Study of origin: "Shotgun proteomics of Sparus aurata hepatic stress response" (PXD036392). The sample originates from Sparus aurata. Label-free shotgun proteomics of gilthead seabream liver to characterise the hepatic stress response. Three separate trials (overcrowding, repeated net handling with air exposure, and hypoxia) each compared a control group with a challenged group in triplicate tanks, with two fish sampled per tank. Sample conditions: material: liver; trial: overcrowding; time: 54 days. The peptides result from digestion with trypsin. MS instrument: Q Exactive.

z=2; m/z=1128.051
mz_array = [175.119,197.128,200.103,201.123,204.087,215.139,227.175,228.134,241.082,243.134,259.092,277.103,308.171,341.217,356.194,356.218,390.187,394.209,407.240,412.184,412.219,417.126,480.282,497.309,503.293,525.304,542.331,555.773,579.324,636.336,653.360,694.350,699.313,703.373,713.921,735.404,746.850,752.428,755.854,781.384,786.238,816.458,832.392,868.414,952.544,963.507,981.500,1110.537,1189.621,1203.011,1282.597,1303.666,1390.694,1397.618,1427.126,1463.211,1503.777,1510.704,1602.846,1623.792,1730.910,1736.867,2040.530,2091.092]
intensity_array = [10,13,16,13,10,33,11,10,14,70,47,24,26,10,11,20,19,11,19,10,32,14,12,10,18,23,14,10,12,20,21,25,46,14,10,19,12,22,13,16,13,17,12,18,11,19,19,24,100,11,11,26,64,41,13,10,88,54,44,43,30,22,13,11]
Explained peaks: 1510.704 = b(15), 259.092 = y(2)-H2O, 699.313 = b(14)++, 1623.792 = b(16), 1397.618 = b(14), 308.171 = b(3), 694.350 = b(7), 1110.537 = b(11), 277.103 = y(2), 1736.867 = b(17), 356.218 = internal-ILE, 407.240 = b(4), 981.500 = b(10), 390.187 = y(3), 868.414 = b(9), 781.384 = b(8), 417.126 = internal-EGDD, 755.854 = b(15)++, 746.850 = b(15)-H2O++, 579.324 = b(6), 1282.597 = b(13), 555.773 = b(11)++
Leading candidate: AVHVTADSSLEGDDLILEIEE 0.99
Modifications: none; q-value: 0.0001; Protein: Pyruvate carboxylase (PC, A0A671YZ76); Organism: Sparus aurata; Measured neutral mass: 2254.087 Da; Order taken from the database: A1-H3, T5-A6, G12-D13